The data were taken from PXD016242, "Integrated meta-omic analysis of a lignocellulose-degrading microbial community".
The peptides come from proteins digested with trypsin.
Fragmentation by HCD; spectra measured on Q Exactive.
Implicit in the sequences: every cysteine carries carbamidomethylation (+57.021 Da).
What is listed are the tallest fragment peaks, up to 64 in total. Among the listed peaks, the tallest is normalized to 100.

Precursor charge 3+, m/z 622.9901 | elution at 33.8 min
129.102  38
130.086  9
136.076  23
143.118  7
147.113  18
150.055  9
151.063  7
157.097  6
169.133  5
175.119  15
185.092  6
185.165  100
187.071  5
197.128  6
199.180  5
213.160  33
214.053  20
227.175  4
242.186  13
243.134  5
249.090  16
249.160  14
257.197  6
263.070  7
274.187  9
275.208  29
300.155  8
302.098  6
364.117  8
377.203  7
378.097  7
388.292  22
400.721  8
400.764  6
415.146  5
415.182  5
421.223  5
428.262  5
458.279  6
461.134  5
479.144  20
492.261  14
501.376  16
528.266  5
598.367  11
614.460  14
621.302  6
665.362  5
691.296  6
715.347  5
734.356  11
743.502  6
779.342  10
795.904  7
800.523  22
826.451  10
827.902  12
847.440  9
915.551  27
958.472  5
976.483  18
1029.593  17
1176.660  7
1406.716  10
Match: LVTM(+15.99)DDFNN(+0.98)GELIIKK (99%)
PTMs: oxidation on M4 and deamidation on N9; Precursor mass error: +2.1 ppm; Backbone bonds with an ion: 12 of 15; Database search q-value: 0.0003; Protein: Tyrosine--tRNA ligase (tyrS, A3DDC9); Protein positions: 382-397; Organism: Acetivibrio thermocellus; Residues the ladder does not order: L1-V2, T3-M4
Annotated peaks:
m/z 129.102: y1-H2O
m/z 130.086: y1-NH3
m/z 147.113: y1
m/z 185.165: a2
m/z 187.071: int(GE)
m/z 199.180: int(LI-CO)
m/z 213.160: b2
m/z 227.175: int(LI)
m/z 242.186: int(IK)
m/z 243.134: int(EL)
m/z 249.090: int(TM(+15.99))
m/z 257.197: y2-H2O
m/z 263.070: int(M(+15.99)D)
m/z 275.208: y2
m/z 300.155: int(GEL)
m/z 302.098: int(N(+0.98)GE)
m/z 364.117: int(TM(+15.99)D)
m/z 378.097: int(M(+15.99)DD)
m/z 388.292: y3
m/z 400.764: y7 2+
m/z 415.182: int(N(+0.98)GEL)
m/z 458.279: y8 2+
m/z 479.144: int(TM(+15.99)DD)
m/z 501.376: y4
m/z 614.460: y5
m/z 691.296: b6
m/z 743.502: y6
m/z 795.904: y14-CH4SO 2+
m/z 800.523: y7
m/z 827.902: y14 2+
m/z 915.551: y8
m/z 1029.593: y9
m/z 1176.660: y10
m/z 1406.716: y12